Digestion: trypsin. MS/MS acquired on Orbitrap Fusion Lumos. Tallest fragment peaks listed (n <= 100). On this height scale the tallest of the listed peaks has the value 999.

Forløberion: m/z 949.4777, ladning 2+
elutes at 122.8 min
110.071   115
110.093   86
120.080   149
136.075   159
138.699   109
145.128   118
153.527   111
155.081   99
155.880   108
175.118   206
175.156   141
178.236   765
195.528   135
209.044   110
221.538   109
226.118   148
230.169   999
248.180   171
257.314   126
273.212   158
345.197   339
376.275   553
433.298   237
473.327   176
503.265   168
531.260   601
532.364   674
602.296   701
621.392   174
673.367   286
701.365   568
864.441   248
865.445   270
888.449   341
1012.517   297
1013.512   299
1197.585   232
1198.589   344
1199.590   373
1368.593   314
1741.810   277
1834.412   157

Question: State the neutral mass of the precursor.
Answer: (m/z − 1.00728) × 2 = 1896.941 Da.

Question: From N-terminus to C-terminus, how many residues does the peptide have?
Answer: Its length is 13 residues.

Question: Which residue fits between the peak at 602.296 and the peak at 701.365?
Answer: A difference of 99.069 is observed; it matches valine (V), residue mass 99.068.

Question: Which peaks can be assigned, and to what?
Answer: {"120.080": "imm F", "230.169": "cleaved tag", "345.197": "b1", "376.275": "y1", "433.298": "y2", "503.265": "a3", "531.260": "b3", "532.364": "y3", "602.296": "b4", "673.367": "a5", "701.365": "b5", "864.441": "y6", "865.445": "y6 isotope", "1197.585": "y8"}

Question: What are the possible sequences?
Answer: (tmt)-DGEAVWFGC(cam)DVGK(tmt)
How sure: 99%
Other candidates: none found

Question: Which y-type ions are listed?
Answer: y1, y2, y3, y6 and y8.

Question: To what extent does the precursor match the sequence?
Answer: The error is -2.0 ppm, given a calculated m/z of 949.4796.

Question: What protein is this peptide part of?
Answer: Bleomycin hydrolase (BLMH, A0ABI8A9U7), residues 318 to 330.